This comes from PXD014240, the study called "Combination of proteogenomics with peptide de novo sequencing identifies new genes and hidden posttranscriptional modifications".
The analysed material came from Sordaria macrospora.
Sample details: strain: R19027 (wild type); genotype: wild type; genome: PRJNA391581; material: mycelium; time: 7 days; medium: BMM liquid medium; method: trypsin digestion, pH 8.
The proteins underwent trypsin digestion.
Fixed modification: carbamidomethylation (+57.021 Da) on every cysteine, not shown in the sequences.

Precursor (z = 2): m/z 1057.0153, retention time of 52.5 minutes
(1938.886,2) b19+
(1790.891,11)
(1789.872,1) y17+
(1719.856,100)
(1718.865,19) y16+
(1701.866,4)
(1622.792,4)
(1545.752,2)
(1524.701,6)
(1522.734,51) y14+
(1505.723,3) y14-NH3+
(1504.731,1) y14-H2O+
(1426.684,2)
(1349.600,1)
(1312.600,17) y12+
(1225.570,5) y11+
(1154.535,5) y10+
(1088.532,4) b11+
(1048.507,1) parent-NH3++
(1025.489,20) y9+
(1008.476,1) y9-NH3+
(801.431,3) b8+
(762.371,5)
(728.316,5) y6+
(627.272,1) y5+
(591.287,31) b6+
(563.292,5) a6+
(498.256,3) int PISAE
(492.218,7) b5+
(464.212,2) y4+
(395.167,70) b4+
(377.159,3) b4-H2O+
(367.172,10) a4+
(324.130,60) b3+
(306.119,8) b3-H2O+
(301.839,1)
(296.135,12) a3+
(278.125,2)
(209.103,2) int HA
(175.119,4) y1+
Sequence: [+42.0106]-GSHAPVPISAEPTVTYSSDR (99%)
Modifications: acetylation on the N-terminus | Elemental formula: C91H141N25O33 | Theoretical neutral mass: 2112.0124 Da | Precursor mass error: +1.7 ppm | Intensity explained: 72% | Cleavages seen: 12 of 19 | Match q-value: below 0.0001 | Observed mass: 2112.016 Da | Order not shown by the fragments: G1-H3, P7-I8, P12-V14, S17-D19